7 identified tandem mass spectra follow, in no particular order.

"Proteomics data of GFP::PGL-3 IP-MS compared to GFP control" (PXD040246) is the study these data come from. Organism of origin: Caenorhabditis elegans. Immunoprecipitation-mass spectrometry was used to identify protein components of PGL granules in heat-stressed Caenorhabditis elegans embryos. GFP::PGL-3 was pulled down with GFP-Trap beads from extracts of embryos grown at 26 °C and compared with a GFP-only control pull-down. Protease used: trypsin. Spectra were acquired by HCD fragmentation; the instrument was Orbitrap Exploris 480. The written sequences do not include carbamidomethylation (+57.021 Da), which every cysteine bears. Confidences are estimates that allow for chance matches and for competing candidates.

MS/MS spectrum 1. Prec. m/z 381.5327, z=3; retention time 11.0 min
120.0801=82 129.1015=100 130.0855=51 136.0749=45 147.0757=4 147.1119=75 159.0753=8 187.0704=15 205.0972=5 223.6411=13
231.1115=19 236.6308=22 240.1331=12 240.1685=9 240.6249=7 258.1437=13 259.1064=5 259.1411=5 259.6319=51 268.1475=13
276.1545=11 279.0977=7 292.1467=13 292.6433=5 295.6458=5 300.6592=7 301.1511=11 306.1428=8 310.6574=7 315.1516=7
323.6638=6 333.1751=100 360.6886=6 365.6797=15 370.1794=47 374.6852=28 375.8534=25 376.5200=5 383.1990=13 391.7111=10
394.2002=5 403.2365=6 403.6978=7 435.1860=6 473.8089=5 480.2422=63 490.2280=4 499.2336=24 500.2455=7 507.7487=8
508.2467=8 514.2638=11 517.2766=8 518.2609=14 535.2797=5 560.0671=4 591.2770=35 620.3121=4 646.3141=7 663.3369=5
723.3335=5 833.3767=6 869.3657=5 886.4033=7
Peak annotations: y1 +K 147.1119; y2 +E 276.1545; y3 +G 333.1751; y4 +F 480.2422; y4²⁺ 240.6249; y6 +DQ 723.3335; y7 +Y 886.4033; y8²⁺ +K 507.7487; b2²⁺ +KK 129.1015; b4 +YD 535.2797; b4²⁺ 268.1475; b5 +Q 663.3369; y1-NH3 130.0855; y2-H2O 258.1437; y5-NH3 591.2770; y5-H2O²⁺ 295.6458; y7-NH3 869.3657; y7-NH3²⁺ 435.1860; y8-NH3²⁺ 499.2336; b2-NH3 240.1685; b3-NH3 403.2365; b4-H2O 517.2766; b4-NH3 518.2609; b4-H2O²⁺ 259.1411; b4-NH3²⁺ 259.6319; b5-NH3 646.3141; b5-NH3²⁺ 323.6638; b8-NH3²⁺ 490.2280; parent-NH3³⁺ 375.8534; internal GE-CO 159.0753; internal GE 187.0704; internal FG 205.0972; internal YD 279.0977; F immonium 120.0801; Y immonium 136.0749; y8²⁺ iso1 508.2467
First choice: KKYDQFGEK (confidence 0.99)
Modifications: none; Formula: C52H79N13O16; Theoretical neutral mass: 1141.5768 Da

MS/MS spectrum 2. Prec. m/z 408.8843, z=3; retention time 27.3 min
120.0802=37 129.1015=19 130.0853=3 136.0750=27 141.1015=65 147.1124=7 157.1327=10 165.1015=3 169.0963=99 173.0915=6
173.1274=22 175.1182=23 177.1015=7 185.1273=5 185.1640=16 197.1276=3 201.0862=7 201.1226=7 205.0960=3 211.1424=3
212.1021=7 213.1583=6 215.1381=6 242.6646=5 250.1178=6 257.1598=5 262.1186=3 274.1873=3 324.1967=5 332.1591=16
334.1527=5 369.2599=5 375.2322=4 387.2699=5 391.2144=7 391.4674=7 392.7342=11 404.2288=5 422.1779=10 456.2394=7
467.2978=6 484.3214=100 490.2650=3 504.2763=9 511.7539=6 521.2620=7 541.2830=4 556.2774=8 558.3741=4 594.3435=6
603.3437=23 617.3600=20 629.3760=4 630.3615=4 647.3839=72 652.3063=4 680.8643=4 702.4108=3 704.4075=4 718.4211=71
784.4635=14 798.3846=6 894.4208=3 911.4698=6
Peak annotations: y1 +K 147.1124; y3 +WA 404.2288; y4 +H 541.2830; y6 +EQ 798.3846; y7 +L 911.4698; y7²⁺ 456.2394; y9²⁺ +AE 556.2774; b2 +LA 185.1273; y1-H2O 129.1015; y1-NH3 130.0853; y2-NH3 201.1226; y8-H2O²⁺ 511.7539; a2 157.1327
First choice: LAELEQHWAK (confidence 0.90)
Modifications: none; Formula: C56H85N15O16; Theoretical neutral mass: 1223.6299 Da

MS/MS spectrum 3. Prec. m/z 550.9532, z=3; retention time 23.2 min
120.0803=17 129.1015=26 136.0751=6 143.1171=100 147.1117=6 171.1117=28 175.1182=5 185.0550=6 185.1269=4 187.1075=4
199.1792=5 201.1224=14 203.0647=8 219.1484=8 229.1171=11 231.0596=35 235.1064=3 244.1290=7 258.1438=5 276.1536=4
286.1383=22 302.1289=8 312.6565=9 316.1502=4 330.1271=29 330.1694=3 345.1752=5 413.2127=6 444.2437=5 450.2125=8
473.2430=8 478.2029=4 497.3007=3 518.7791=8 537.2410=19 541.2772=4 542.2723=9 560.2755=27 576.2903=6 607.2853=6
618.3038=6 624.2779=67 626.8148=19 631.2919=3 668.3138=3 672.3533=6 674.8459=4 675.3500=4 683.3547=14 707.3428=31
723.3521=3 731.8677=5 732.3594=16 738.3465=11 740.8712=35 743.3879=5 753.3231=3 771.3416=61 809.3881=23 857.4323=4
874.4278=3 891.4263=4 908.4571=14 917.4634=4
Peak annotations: y1 +K 147.1117; y2 +E 276.1536; y3 +H 413.2127; y5²⁺ +PN 312.6565; y6 +N 738.3465; y7 +A 809.3881; y8 +V 908.4571; y9²⁺ +K 518.7791; y10²⁺ +D 576.2903; y11²⁺ +T 626.8148; y12²⁺ +L 683.3547; y13²⁺ +D 740.8712; b2 +GL 171.1117; b3 +D 286.1383; b7 743.3879; y1-H2O 129.1015; y5-NH3 607.2853; y8-NH3 891.4263; y11-NH3²⁺ 618.3038; y12-NH3²⁺ 674.8459; y13-H2O²⁺ 731.8677; y13-NH3²⁺ 732.3594; a2 143.1171; a3 258.1438; internal LD-CO 201.1224; internal LD 229.1171; internal DK 244.1290; internal TDK 345.1752; internal TDKV 444.2437; internal PNHE 478.2029; y12-NH3²⁺ iso1 675.3500
First choice: GLDLTDKVANPNHEK (confidence 0.99)
Modifications: none; Formula: C70H115N21O25; Theoretical neutral mass: 1649.8373 Da

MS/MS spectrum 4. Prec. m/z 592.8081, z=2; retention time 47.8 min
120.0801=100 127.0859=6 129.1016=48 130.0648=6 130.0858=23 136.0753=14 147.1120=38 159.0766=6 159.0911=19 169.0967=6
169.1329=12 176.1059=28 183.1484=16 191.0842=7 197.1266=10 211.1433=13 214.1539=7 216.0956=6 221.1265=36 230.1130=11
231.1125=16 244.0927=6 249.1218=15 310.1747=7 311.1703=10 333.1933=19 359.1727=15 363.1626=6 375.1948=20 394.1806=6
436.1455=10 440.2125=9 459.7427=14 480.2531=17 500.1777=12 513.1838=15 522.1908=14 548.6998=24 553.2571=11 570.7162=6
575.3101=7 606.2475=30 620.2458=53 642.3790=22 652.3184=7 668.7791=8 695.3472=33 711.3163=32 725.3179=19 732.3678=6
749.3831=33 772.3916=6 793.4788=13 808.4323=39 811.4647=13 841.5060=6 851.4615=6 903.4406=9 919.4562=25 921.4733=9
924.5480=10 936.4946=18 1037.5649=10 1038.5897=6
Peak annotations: y1 +K 147.1120; y2 +W 333.1933; y3 +F 480.2531; y5 +SQ 695.3472; y6 +L 808.4323; y7 +Q 936.4946; b2 +FT 249.1218; y1-H2O 129.1016; y1-NH3 130.0858; y7-NH3 919.4562; y7-H2O²⁺ 459.7427; b2-H2O 231.1125; b3-H2O 359.1727; a2 221.1265; internal SQF 363.1626; F immonium 120.0801; W immonium 159.0911
First choice: FTQLSQFWK (confidence 0.99)
Modifications: none; Formula: C58H81N13O14; Theoretical neutral mass: 1183.6026 Da

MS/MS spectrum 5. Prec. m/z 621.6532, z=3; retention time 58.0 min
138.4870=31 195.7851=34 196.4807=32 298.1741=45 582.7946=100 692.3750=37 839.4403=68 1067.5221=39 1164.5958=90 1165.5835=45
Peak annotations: y5 692.3750; y6 +F 839.4403; y8 +PM 1067.5221; y9 +P 1164.5958; y9²⁺ 582.7946; b3-H2O 298.1741
First choice: TTLPASQPPMFEFLQR (confidence 0.90)
Modifications: none; Formula: C85H131N21O24S; Theoretical neutral mass: 1861.9397 Da

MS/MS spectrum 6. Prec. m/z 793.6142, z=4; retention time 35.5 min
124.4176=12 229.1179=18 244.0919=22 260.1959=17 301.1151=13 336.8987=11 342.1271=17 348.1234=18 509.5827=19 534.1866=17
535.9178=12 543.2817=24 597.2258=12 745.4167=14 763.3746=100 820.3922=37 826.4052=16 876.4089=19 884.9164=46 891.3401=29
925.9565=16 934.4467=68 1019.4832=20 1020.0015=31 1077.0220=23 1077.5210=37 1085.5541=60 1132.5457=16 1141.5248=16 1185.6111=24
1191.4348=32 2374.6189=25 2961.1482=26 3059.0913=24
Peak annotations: y2 +IK 260.1959; y6 745.4167; y9 +PQD 1085.5541; y9²⁺ 543.2817; y13²⁺ 763.3746; y14²⁺ +N 820.3922; y15²⁺ +E 884.9164; y16²⁺ +V 934.4467; y19²⁺ +DGI 1077.0220; b3 +M[+15.9949]AE 348.1234; b5 +GE 534.1866; b8 +EEV 891.3401; b11 +QDG 1191.4348; y15-NH3²⁺ 876.4089; y16-NH3²⁺ 925.9565; y20-NH3²⁺ 1132.5457; internal EV 229.1179; internal QD 244.0919; internal QDG 301.1151; internal PED 342.1271; y19²⁺ iso1 1077.5210
First choice: M[+15.9949]AEGEEEVQDGIVENPEDVPQDERAEIK (confidence 0.90)
Modifications: oxidation on M1; Formula: C130H207N35O55S; Theoretical neutral mass: 3170.4197 Da

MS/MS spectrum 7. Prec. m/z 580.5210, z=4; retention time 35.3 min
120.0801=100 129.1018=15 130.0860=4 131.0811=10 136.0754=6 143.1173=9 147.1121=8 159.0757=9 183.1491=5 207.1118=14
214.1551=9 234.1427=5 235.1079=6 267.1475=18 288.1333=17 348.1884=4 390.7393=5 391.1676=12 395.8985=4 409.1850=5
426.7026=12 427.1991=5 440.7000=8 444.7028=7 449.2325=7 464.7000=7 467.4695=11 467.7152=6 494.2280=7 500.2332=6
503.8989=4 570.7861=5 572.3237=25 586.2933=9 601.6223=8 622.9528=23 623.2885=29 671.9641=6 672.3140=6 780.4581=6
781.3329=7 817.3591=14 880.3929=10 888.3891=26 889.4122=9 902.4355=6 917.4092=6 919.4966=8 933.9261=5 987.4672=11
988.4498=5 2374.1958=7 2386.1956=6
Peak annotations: y1 +K 147.1121; y4 +GSG 348.1884; y5 +T 449.2325; y6 +H 586.2933; y8 +CA 817.3591; y8²⁺ 409.1850; y9 +A 888.3891; y9²⁺ 444.7028; y10 +V 987.4672; y10²⁺ 494.2280; y15³⁺ 503.8989; y18²⁺ +PIM[+15.9949] 933.9261; y18³⁺ 622.9528; b2 +AS 159.0757; y1-H2O 129.1018; y1-NH3 130.0860; b3-H2O 288.1333; a2 131.0811; internal SF-CO 207.1118; internal SF 235.1079; F immonium 120.0801; y18³⁺ iso1 623.2885
First choice: ASFFPIM[+15.9949]HGNDVVACAHTGSGK (confidence 0.90)
Modifications: oxidation on M7; Formula: C100H151N29O31S2; Theoretical neutral mass: 2318.0572 Da